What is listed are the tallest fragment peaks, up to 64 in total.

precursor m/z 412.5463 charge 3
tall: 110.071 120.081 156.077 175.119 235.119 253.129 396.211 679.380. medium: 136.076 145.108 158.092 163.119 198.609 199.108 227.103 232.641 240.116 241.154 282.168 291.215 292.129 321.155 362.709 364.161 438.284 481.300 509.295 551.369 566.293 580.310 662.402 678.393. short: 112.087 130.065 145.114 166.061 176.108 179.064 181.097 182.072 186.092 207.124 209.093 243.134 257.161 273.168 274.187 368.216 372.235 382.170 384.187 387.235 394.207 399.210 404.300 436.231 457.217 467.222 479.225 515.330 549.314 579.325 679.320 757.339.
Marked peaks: imm. H at 110.071; imm. F at 120.081; whole tag at 145.108; y1 at 156.077; internal TP-H2O at 181.097; b2++ at 198.609; internal TP at 199.108; internal PE-H2O at 209.093; internal PE at 227.103; y2-H2O at 235.119; y4++ at 240.116; y2 at 253.129; b1 at 282.168; y3-H2O at 364.161; a2 at 368.216; y3 at 382.170; b2 at 396.211; y4 at 479.225; a3 at 481.300; b3 at 509.295
Call: [+144.1021]-HNLFTPEPH
Posterior probability: 0.99
Also possible: none in contention
Modified residues: an iTRAQ 4-plex tag on the N-terminus
Molecular formula: C54[13C]3H82N15[15N]O15
Precursor error: -3.7 ppm
Share of listed intensity explained: 58%
Cleavages seen: 7 of 8
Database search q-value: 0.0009
Protein: Ciliary microtubule inner protein 2A (Cimip2a, Q9D4K5)
Position in protein: 7-15
Protein's organism: Mus musculus
Measured neutral mass: 1234.617 Da
Termini: one end was not made by the enzyme

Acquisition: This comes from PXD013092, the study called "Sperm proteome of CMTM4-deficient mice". Sample: Mus musculus. Sample conditions: material: sperm; itraq mix: Cmtm4 knockout and wild type. Digestion enzyme: trypsin. Instrument: Q Exactive.